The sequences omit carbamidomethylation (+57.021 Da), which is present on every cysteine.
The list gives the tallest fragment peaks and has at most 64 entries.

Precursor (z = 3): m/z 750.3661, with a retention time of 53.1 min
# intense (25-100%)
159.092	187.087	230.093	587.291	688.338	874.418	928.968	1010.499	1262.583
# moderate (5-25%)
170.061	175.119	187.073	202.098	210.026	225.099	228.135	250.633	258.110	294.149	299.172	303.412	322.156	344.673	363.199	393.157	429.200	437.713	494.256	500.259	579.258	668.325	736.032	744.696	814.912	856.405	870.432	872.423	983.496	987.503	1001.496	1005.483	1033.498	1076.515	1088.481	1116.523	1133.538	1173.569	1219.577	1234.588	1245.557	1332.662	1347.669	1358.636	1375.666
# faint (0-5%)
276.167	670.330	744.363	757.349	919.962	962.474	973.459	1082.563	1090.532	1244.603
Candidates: {"[+43.0058]-WYLDRVEAGELWTSHSTR": "fairly high, 85%", "other": "very low, 15%"}
Calculated mass: 2248.0661 Da | Share of listed intensity explained: 78% | Bond coverage: 15 of 17 | Protein's organism: Candidatus Nitrospira | Residues the ladder does not order: R5-E7
Ions assigned: 159.092 (immonium W) | 175.119 (y_1) | 187.073 (int(GE)) | 202.098 (a_1) | 225.099 (int(SH)) | 230.093 (b_1) | 250.633 (y_4^2) | 258.110 (int(EAG)) | 276.167 (y_2) | 294.149 (y_5^2) | 344.673 (y_6^2) | 363.199 (y_3) | 393.157 (b_2) | 429.200 (y_7-NH3^2) | 437.713 (y_7^2) | 494.256 (y_8^2) | 500.259 (y_4) | 587.291 (y_5) | 670.330 (y_6-H2O) | 688.338 (y_6) | 744.363 (precursor-H2O^3) | 744.696 (precursor-H2O^3 iso1) | 814.912 (y_14^2) | 856.405 (y_7-H2O) | 872.423 (y_15^2) | 874.418 (y_7) | 919.962 (y_16-H2O^2) | 928.968 (y_16^2) | 987.503 (y_8) | 1001.496 (y_17-H2O^2) | 1005.483 (b_7) | 1010.499 (y_17^2) | 1076.515 (b_8) | 1133.538 (b_9) | 1173.569 (y_10) | 1234.588 (a_10) | 1244.603 (y_11) | 1245.557 (b_10-NH3) | 1262.583 (b_10) | 1347.669 (a_11) | 1358.636 (b_11-NH3) | 1375.666 (b_11)

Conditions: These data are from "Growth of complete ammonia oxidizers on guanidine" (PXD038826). Sample from Candidatus Nitrospira inopinata. For digestion, trypsin was used. Which instrument and fragmentation? Q Exactive HF and HCD.